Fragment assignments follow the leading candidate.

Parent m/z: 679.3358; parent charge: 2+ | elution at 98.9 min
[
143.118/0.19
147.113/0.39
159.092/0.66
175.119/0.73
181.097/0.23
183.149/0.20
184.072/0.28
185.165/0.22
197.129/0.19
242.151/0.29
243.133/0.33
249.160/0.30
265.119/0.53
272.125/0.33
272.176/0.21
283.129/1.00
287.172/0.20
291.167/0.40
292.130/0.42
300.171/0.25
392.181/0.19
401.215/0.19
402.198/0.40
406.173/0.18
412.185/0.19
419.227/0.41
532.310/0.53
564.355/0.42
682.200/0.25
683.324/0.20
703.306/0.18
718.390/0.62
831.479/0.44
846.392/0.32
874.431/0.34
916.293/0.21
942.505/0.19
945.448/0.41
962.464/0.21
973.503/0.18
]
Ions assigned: 283.13 is y2 +YT, 962.46 is b9, 265.12 is y2-18, 184.07 is b3-18, 412.19 is b5-17, 703.31 is b7-17, 945.45 is b9-17, 406.17 is internal-NYQ
Ranked matches:
1) GSGLNYQLEIYT, probability 60%
Probably mixed in: MNC(cam)M(ox)EYAYQLWLQGSK [z=3] - 147.11 is y1, 291.17 is y3, 419.23 is y4, 532.31 is y5, 682.20 is b5, 718.39 is y6

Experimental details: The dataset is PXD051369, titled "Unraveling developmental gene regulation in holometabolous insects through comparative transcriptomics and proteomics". The sample analysed here came from Bombyx mori. Sample conditions: material: whole animal; time: egg, freshly laid (white); stage: egg. Cleavage enzyme: trypsin. Instrument: Orbitrap Exploris 480; fragmentation: HCD.